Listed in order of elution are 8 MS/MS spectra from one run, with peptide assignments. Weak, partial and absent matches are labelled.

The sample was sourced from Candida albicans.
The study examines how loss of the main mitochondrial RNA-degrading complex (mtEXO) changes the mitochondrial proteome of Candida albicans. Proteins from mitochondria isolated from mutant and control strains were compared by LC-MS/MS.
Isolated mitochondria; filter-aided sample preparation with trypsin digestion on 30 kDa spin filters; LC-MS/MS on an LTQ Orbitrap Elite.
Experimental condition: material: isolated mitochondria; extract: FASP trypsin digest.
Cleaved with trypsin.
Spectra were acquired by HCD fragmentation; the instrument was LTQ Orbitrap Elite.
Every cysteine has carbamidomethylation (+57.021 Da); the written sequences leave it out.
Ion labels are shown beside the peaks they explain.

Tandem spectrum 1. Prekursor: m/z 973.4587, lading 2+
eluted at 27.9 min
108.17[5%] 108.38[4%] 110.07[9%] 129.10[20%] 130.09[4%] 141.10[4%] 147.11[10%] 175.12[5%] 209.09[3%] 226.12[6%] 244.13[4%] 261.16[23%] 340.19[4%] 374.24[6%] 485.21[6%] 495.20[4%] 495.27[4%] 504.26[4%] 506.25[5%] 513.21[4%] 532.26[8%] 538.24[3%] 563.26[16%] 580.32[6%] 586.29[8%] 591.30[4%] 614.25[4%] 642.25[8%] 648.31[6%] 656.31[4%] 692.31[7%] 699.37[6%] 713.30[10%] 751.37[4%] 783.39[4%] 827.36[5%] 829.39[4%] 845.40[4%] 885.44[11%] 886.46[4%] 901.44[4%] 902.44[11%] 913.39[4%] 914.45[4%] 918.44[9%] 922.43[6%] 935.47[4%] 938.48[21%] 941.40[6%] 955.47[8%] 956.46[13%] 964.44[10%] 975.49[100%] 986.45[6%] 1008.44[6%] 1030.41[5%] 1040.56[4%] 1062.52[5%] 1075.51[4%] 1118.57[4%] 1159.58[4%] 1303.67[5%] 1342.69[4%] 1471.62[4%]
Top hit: no peptide assigned
Precursor neutral mass: 1944.903 Da

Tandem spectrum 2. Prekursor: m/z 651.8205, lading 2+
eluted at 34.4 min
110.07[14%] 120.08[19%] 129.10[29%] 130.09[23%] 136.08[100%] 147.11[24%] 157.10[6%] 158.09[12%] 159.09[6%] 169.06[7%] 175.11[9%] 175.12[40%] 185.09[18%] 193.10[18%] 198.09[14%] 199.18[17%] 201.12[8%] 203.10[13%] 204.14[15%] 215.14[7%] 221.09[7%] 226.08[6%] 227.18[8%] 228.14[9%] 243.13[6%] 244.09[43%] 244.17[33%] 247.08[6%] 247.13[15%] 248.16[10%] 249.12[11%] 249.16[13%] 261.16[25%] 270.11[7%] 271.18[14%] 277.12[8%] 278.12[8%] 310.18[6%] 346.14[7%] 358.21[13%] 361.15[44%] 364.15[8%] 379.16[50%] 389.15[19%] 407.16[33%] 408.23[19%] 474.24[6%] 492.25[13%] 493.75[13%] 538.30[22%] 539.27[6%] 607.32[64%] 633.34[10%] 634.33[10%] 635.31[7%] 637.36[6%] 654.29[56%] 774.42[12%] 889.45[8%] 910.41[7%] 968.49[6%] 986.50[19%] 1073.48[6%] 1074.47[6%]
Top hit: no peptide assigned
Precursor neutral mass: 1301.626 Da

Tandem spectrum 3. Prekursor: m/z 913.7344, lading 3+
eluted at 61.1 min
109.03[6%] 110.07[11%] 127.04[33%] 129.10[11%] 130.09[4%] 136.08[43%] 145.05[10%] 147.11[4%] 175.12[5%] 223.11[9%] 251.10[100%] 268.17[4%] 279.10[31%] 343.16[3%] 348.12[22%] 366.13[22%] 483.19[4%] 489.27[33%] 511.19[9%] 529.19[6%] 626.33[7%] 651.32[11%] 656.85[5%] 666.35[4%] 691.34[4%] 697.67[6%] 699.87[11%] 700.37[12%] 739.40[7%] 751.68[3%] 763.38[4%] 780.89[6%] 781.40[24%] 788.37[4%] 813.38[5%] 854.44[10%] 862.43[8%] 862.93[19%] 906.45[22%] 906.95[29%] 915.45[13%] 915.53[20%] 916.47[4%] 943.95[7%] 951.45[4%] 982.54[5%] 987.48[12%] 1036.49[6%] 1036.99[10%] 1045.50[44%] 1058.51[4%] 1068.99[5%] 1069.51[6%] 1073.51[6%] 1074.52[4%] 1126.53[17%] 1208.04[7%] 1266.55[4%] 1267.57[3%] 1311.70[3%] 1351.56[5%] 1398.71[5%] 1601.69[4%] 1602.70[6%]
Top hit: unassigned
Precursor neutral mass: 2738.181 Da

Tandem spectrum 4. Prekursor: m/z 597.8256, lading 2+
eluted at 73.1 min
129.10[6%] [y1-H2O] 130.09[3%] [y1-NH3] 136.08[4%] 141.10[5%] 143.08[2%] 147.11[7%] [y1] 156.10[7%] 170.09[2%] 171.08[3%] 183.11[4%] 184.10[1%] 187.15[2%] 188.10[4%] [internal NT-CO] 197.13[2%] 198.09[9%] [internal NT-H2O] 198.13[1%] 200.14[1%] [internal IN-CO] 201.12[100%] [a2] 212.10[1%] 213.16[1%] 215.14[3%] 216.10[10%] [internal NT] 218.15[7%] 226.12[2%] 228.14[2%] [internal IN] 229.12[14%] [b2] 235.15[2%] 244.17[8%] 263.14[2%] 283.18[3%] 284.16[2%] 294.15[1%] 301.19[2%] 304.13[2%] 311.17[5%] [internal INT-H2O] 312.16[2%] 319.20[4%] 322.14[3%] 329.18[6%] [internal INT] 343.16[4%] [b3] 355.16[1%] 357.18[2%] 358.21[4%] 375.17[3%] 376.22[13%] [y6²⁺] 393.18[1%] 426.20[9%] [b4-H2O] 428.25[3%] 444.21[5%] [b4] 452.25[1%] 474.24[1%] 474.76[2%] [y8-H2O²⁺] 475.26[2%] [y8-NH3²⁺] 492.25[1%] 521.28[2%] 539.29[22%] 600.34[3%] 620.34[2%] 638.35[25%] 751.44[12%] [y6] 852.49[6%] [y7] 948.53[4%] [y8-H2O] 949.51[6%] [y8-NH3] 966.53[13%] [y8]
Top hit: DINTFAMRVK
Match probability: 0.25
Alternative assignments: another sequence or form - 0.75
Precursor neutral mass: 1193.637 Da

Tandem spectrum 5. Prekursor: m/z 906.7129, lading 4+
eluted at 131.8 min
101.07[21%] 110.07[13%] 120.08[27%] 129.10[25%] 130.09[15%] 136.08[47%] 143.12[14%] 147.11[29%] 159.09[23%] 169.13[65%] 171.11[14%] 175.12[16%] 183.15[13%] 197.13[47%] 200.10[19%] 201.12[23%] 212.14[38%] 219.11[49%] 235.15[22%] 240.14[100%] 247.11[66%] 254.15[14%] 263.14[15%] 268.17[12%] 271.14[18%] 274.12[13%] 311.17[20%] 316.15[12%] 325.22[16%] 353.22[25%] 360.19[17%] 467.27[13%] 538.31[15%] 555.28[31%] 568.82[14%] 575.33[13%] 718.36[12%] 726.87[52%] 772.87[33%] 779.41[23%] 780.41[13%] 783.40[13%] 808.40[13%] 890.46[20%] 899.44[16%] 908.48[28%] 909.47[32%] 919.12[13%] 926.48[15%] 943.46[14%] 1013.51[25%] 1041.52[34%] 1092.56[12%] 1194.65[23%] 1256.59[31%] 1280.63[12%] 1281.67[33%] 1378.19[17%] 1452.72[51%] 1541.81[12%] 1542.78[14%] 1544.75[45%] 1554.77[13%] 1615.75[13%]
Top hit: unidentified
Precursor neutral mass: 3622.822 Da

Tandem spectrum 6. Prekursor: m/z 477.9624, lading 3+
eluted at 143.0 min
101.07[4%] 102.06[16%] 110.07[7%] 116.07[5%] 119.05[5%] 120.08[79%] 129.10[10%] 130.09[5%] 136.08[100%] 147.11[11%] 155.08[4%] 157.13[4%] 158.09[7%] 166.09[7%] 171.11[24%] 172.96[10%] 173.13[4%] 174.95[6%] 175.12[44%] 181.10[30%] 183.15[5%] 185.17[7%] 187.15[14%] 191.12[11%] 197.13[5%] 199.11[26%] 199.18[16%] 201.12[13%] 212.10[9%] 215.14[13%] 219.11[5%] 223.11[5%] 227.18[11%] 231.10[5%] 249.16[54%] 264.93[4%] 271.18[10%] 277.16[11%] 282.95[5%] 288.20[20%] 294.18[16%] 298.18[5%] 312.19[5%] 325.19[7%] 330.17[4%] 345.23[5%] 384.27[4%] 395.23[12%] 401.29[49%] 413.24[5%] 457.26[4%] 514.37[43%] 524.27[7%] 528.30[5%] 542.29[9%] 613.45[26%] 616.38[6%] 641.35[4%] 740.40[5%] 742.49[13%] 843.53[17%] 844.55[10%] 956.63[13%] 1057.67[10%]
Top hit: unknown
Precursor neutral mass: 1430.865 Da

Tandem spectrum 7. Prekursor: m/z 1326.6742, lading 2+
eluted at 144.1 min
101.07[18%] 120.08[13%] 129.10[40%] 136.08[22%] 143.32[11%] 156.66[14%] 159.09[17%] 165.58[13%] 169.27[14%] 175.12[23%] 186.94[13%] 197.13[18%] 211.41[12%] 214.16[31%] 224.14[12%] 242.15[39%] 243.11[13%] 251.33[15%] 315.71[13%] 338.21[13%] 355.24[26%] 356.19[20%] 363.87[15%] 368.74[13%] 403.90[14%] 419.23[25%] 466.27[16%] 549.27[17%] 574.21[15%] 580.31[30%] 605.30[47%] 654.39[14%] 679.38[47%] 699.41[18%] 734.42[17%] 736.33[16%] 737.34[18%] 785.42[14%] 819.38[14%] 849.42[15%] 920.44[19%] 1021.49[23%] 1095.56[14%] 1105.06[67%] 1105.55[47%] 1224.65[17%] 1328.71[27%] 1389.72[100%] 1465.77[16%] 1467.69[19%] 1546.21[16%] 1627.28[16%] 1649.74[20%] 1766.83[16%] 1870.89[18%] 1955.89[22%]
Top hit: no reliable match
Precursor neutral mass: 2651.334 Da

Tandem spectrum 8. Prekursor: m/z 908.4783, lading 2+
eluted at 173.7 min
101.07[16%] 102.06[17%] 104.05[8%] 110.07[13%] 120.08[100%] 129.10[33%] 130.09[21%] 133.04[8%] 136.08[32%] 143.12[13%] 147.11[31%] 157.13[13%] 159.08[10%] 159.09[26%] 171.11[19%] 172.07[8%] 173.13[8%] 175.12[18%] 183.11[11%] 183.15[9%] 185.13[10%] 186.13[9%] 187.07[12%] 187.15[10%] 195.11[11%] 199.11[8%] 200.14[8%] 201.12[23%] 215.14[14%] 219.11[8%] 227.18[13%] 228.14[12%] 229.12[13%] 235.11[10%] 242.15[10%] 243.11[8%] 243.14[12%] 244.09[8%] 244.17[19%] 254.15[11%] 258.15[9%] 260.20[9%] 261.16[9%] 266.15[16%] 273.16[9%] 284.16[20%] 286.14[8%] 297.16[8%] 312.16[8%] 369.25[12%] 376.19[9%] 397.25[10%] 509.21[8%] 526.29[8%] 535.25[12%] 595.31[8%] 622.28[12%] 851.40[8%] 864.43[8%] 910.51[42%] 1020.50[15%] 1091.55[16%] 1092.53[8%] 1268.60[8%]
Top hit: unassigned
Precursor neutral mass: 1814.942 Da